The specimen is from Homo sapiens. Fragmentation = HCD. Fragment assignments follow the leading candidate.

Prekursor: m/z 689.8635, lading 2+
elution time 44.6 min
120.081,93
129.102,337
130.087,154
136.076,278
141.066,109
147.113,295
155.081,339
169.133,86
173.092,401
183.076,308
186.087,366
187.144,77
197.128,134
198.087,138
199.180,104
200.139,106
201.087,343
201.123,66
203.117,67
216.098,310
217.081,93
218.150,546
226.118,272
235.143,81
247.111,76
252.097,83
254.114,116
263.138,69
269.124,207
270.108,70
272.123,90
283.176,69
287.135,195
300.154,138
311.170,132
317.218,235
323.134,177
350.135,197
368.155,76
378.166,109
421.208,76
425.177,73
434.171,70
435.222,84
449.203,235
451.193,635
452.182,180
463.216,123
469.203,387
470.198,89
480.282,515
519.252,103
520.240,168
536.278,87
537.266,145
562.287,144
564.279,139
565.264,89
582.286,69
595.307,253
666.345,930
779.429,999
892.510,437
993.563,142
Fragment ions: 147.113 (y1), 218.150 (y2), 317.218 (y3), 480.282 (y4), 595.307 (y5), 666.345 (y6), 779.429 (y7), 892.510 (y8), 993.563 (y9), 201.087 (b2), 272.123 (b3), 129.102 (y1-H2O), 130.087 (y1-NH3), 200.139 (y2-H2O), 201.123 (y2-NH3), 183.076 (b2-H2O), 254.114 (b3-H2O), 368.155 (b4-H2O), 469.203 (b5-H2O), 582.286 (b6-H2O), 173.092 (a2), 186.087 (internal AN), 198.087 (internal NT-H2O), 216.098 (internal NT), 235.143 (internal YV-CO), 263.138 (internal YV), 269.124 (internal ANT-H2O), 287.135 (internal ANT), 300.154 (internal IAD), 350.135 (internal ADY), 378.166 (internal DYV), 449.203 (internal ADYV), 463.216 (internal IADY), 136.076 (Imm-Y)
Top candidate: EAANTLIADYVAK
How sure: 0.99
PTMs: none; Mass error: -1.1 ppm; Share of listed intensity explained: 69%; Backbone bonds with an ion: 11 of 12